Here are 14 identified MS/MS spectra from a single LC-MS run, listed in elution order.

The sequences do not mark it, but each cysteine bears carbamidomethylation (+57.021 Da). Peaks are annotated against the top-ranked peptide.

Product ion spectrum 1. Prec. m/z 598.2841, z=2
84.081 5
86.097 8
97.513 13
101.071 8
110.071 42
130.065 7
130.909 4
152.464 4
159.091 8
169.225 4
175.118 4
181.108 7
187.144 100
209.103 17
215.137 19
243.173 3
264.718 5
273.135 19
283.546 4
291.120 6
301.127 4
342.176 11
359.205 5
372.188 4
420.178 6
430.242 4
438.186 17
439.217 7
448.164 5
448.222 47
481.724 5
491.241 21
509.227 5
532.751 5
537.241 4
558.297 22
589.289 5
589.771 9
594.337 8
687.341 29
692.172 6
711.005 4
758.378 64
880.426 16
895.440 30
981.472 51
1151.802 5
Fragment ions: y(1) (175.118), y(3) (359.205), y(4) (430.242), y(6) (558.297), y(7) (687.341), y(8) (758.378), y(9) (895.440), y(9)^2 (448.222), b(2) (301.127), b(3) (438.186), b(4) (509.227), y(3)-NH3 (342.176), y(9)-H2O^2 (439.217), y(10)-NH3^2 (532.751), b(3)-H2O (420.178), a(2) (273.135), precursor-H2O^2 (589.289), precursor-NH3^2 (589.771), int. HA-CO (181.108), int. HA (209.103), immonium H (110.071), immonium W (159.091)
Matches:
#1 NWHAEGAAPSR, probability 99%

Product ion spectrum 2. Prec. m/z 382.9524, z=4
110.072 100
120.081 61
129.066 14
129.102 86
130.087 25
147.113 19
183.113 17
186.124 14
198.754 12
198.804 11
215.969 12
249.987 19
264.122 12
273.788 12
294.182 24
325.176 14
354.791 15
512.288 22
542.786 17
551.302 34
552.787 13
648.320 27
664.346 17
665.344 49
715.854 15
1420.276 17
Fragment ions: y(1) (147.113), y(2) (294.182), y(3)^2 (183.113), y(4) (512.288), y(5)^2 (325.176), y(9)^2 (542.786), y(1)-H2O (129.102), y(1)-NH3 (130.087), int. GA (129.066), int. GK (186.124), immonium H (110.072), immonium F (120.081)
Matches:
#1 MGAGKANIHHFAFK, probability 90%

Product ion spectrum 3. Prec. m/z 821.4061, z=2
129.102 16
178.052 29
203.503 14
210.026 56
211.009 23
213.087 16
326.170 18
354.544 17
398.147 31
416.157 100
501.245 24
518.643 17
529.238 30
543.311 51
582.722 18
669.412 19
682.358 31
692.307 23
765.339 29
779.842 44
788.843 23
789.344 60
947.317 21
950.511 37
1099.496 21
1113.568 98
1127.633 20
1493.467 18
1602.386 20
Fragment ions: y(5) (543.311), y(9) (950.511), y(10) (1113.568), y(12)^2 (682.358), b(3) (416.157), b(4) (529.238), b(5) (692.307), b(9) (1099.496), y(1)-H2O (129.102), b(3)-H2O (398.147), a(4) (501.245), int. PD (213.087), int. PDI (326.170)
Matches:
#1 YDHLYGVNHPDIAK, probability 90%

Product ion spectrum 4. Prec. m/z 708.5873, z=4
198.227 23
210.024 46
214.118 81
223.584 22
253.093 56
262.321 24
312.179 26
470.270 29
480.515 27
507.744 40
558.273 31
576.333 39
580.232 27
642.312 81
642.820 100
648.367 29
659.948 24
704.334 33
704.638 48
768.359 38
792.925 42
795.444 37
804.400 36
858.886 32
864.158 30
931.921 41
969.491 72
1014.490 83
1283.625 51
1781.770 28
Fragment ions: y(2) (312.179), y(8) (1014.490), y(8)^2 (507.744), y(9)^2 (558.273), y(11) (1283.625), y(11)^2 (642.312), y(13)^2 (768.359), y(16)^2 (931.921), b(2) (214.118), b(9) (969.491), b(16)^2 (858.886), b(8)-H2O (804.400), precursor-NH3^4 (704.334), int. HD (253.093), int. PTEHD (580.232)
Matches:
#1 NVIHDGSVFPTEHDPATPTTHEHHR, probability 90%

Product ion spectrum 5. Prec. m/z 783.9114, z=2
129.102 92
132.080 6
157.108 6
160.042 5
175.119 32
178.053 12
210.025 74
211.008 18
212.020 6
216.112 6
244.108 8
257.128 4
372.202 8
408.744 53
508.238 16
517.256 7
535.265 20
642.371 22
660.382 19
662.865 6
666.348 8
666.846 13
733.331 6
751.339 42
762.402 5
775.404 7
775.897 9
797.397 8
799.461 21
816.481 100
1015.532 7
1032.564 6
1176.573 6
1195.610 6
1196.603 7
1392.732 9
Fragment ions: y(1) (175.119), y(6) (816.481), y(6)^2 (408.744), y(8) (1032.564), y(9) (1195.610), b(2) (244.108), b(3) (372.202), b(4) (535.265), b(6) (751.339), y(1)-H2O (157.108), y(6)-NH3 (799.461), y(8)-NH3 (1015.532), b(4)-H2O (517.256), b(6)-H2O (733.331), a(2) (216.112), precursor-NH3^2 (775.404), int. KYTD (508.238), int. PQFIR (642.371), y(9)+i (1196.603)
Matches:
#1 GWKYTDPQFIRR, probability 90%

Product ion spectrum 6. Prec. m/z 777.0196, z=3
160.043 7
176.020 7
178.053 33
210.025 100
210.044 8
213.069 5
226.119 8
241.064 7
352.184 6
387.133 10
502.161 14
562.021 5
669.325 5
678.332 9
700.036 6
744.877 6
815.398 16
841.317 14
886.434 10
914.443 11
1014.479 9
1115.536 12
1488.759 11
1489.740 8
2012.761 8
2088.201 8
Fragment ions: y(5) (678.332), y(6) (815.398), y(7) (886.434), y(8) (1014.479), y(9) (1115.536), y(12) (1488.759), y(12)^2 (744.877), y(15)^2 (914.443), b(3) (387.133), b(4) (502.161), b(7) (841.317)
Matches:
#1 CPEDPQNPYLTQAHFVCPR, probability 90%

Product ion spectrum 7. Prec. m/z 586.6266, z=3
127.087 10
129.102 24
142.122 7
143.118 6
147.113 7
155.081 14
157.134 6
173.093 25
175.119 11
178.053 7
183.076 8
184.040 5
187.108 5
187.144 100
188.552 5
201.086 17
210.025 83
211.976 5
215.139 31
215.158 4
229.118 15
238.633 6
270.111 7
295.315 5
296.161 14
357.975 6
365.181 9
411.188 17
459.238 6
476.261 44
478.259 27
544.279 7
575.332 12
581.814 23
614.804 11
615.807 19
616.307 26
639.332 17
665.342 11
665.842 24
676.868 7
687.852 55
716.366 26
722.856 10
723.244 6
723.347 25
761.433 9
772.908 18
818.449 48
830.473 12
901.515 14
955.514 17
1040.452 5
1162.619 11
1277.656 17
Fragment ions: y(1) (175.119), y(4) (476.261), y(4)^2 (238.633), y(5) (575.332), y(7) (761.433), y(8) (818.449), y(9) (955.514), y(9)^2 (478.259), y(12)^2 (615.807), y(13)^2 (665.342), y(14)^2 (722.856), b(2) (201.086), y(4)-NH3 (459.238), b(2)-H2O (183.076), b(3)-H2O (296.161), b(4)-H2O (411.188), a(2) (173.093), y(12)^2+i (616.307)
Matches:
#1 EALDVGSMHGSVVPFGR, probability 99%

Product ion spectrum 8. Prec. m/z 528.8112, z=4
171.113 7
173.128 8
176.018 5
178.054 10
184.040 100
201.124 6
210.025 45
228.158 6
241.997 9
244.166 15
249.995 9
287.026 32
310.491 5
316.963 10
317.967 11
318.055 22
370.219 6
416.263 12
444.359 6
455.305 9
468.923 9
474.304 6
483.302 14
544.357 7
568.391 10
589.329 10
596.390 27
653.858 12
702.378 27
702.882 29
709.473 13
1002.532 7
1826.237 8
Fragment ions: y(4) (474.304), y(5) (589.329), y(11)^2 (653.858), y(12)^2 (702.378), b(3) (370.219), b(4) (483.302), b(5) (596.390), b(6) (709.473), a(4) (455.305), a(5) (568.391), y(12)^2+i (702.882)
Matches:
#1 VRNLLLPPTYLDKDSIVR, probability 90%

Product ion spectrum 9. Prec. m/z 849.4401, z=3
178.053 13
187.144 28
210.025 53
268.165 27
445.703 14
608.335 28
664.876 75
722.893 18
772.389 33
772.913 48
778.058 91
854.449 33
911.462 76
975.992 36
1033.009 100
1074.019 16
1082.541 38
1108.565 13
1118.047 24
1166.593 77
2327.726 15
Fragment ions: y(11)^2 (608.335), y(12)^2 (664.876), y(14)^2 (772.913), y(15)^2 (854.449), y(16)^2 (911.462), y(17)^2 (975.992), y(18)^2 (1033.009), y(19)^2 (1082.541), y(20)^2 (1118.047), y(21)^2 (1166.593), y(21)^3 (778.058), y(19)-NH3^2 (1074.019), a(2) (187.144), int. PAV (268.165)
Matches:
#1 LTPAVNENYTDIPVSNMRATIAR, probability 90%

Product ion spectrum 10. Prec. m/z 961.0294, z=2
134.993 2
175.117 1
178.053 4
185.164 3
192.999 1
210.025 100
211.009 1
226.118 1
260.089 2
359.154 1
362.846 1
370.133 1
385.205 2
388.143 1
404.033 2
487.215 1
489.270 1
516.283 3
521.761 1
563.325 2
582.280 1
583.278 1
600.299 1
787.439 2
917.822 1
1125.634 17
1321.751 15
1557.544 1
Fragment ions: y(1) (175.117), y(5) (516.283), y(8) (787.439), y(11) (1125.634), y(11)^2 (563.325), y(13) (1321.751), b(4) (385.205), b(6) (600.299), b(6)-H2O (582.280), b(6)-NH3 (583.278), a(2) (185.164), int. DGS (260.089), int. DGSQ (388.143)
Matches:
#1 VIDGSQPVPQLSAIGNAVR, probability 90%

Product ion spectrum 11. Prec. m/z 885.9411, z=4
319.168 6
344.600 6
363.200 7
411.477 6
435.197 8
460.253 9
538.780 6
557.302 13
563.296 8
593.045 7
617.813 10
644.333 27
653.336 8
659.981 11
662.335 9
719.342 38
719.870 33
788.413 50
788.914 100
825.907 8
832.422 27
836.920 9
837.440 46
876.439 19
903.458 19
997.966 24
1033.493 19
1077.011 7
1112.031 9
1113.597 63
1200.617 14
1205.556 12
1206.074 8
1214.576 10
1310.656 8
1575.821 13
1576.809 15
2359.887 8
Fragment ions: y(3) (319.168), y(7) (719.342), y(8) (832.422), y(9) (903.458), y(11) (1113.597), y(11)^2 (557.302), y(12) (1200.617), b(3) (435.197), b(12)^2 (719.870), b(14)^2 (825.907), b(15)^2 (876.439), b(17)^2 (997.966), b(18)^2 (1033.493), b(19)^2 (1077.011), b(22)^2 (1214.576), b(22)-H2O^2 (1205.556)
Matches:
#1 RYDEPLTLLHEAPDTQDASSTSPLAIGSQQGSR, probability 90%

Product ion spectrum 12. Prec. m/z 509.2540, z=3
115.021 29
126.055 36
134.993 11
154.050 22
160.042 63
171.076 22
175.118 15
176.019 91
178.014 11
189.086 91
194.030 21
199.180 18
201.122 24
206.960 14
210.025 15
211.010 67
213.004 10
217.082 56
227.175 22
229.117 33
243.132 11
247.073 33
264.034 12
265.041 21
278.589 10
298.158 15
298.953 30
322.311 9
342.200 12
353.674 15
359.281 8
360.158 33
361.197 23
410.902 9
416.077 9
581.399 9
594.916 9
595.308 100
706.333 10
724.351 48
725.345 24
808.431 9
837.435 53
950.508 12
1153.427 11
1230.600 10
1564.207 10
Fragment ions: y(1) (175.118), y(2) (361.197), y(4) (595.308), y(4)^2 (298.158), y(5) (724.351), y(6) (837.435), b(2) (217.082), y(5)-H2O^2 (353.674), a(2) (189.086), int. DLL (342.200), int. MDL (360.158)
Matches:
#1 SEMDLLLEPHWR, probability 99%

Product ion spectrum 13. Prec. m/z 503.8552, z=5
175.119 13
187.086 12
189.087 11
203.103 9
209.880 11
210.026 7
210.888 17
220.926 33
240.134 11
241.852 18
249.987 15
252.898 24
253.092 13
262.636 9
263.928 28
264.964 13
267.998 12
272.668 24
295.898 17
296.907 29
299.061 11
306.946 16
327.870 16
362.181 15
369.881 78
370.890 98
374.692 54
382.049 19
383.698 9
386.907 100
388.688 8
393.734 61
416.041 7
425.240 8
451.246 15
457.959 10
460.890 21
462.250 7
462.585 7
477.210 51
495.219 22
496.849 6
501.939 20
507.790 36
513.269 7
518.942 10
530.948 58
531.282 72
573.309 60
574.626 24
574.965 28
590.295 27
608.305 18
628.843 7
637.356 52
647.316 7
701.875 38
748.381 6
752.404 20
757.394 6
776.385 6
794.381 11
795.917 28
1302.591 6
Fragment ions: y(1) (175.119), y(4)^2 (272.668), y(6)^2 (393.734), y(7)^2 (451.246), y(8)^2 (507.790), y(9)^2 (573.309), y(10)^2 (637.356), y(10)^3 (425.240), y(11)^2 (701.875), y(12)^2 (752.404), y(12)^3 (501.939), y(13)^2 (795.917), y(13)^3 (530.948), y(14)^3 (574.626), b(4) (495.219), b(5) (608.305), b(6) (794.381), y(10)-NH3^2 (628.843), b(3)-H2O (362.181), b(4)-H2O (477.210), b(5)-H2O (590.295), b(6)-H2O^2 (388.688), int. ST (189.087), int. HD (253.092), y(13)^3+i (531.282), y(14)^3+i (574.965)
Matches:
#1 EIHDLWMSTEKMLDLENRVR, probability 99%

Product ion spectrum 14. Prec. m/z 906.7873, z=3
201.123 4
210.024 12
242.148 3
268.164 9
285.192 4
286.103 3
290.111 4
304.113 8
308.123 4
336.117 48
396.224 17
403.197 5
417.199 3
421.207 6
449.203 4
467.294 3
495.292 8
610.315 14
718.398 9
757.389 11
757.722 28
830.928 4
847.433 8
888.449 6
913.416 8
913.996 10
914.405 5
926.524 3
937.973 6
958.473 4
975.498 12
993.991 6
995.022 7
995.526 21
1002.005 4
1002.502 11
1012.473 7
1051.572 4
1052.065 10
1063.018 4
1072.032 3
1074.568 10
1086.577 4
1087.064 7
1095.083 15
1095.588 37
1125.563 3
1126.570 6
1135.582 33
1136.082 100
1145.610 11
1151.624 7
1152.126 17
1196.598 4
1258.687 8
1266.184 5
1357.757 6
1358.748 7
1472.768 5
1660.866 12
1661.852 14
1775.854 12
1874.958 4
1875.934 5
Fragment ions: y(6) (718.398), y(7) (847.433), y(8) (975.498), y(9) (1074.568), y(10) (1145.610), y(11) (1258.687), y(12) (1357.757), y(13) (1472.768), y(15) (1660.866), y(15)^2 (830.928), y(16) (1775.854), y(16)^2 (888.449), y(17) (1874.958), y(17)^2 (937.973), y(18)^2 (1002.005), y(20)^2 (1087.064), y(21)^2 (1135.582), b(3) (336.117), b(4) (449.203), y(2)-NH3 (201.123), y(8)-NH3 (958.473), y(21)-H2O^2 (1126.570), a(3) (308.123), a(4) (421.207), int. IPG (268.164), int. PGLQ (396.224), int. PGLQV (495.292), int. PGLQVD (610.315)
Matches:
#1 GDYIPGLQVDGMDVLAVQEGTRWAK, probability 99%

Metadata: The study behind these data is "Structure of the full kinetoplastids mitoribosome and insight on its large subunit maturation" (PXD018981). The study's record names Leishmania tarentolae and Trypanosoma cruzi cruzi. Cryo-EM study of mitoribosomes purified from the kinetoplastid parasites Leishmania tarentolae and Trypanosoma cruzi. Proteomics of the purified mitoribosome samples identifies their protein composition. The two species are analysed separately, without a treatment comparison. Digestion of the proteins employed trypsin. MS/MS acquired on Q Exactive.